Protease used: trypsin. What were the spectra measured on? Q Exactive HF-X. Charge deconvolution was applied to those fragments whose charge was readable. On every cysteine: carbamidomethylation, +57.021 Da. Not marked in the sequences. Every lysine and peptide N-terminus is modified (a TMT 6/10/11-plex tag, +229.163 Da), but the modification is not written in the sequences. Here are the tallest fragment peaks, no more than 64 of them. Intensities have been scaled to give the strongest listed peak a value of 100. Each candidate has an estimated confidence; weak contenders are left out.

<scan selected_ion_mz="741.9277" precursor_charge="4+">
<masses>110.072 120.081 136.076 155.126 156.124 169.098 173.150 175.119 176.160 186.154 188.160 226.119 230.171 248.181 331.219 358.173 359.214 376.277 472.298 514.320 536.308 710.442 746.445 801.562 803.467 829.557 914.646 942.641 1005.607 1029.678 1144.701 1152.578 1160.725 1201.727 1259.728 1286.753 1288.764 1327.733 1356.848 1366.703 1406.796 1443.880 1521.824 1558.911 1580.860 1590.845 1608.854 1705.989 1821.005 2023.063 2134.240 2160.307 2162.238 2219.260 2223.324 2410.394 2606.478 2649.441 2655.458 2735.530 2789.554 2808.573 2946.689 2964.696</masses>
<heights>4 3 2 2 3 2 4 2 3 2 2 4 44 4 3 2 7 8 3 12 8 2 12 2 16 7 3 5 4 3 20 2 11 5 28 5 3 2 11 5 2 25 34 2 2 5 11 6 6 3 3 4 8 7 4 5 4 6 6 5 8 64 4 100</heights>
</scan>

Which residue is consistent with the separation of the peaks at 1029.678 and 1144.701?
Taking the difference yields 115.023, in agreement with aspartate (D), residue mass 115.027.

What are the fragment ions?
2964.696	parent
230.171	cleaved tag
1521.824	b9
1259.728	b7
1443.880	y9
1144.701	b6
803.467	y5
746.445	y4
1356.848	y8
1160.725	y6
1608.854	b10
2162.238	b13
536.308	y2
376.277	y1
359.214	b1
829.557	b3
2219.260	b14
1705.989	y11
1821.005	y12
1590.845	b10-H2O
942.641	b4
2606.478	y17
2023.063	y14
1029.678	b5
914.646	a4
472.298	b2
120.081	imm(F)
331.219	a1
2134.240	a13
1558.911	y10
1406.796	b8
1580.860	a10
801.562	a3

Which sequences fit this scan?
  EIKLSDDFDSPVKGPLCK [99%]

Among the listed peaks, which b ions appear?
b1, b2, b3, b4, b5, b6, b7, b8, b9, b10, b13 and b14.

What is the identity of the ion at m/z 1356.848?
At m/z 1356.848 the ion is y8, which denotes the last 8 residues (PVKGPLCK), charge 1+.

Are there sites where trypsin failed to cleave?
2 missed: after K3 and K13.

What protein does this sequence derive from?
Remodeling and spacing factor 1 (RSF1, Q96T23), residues 388 to 405.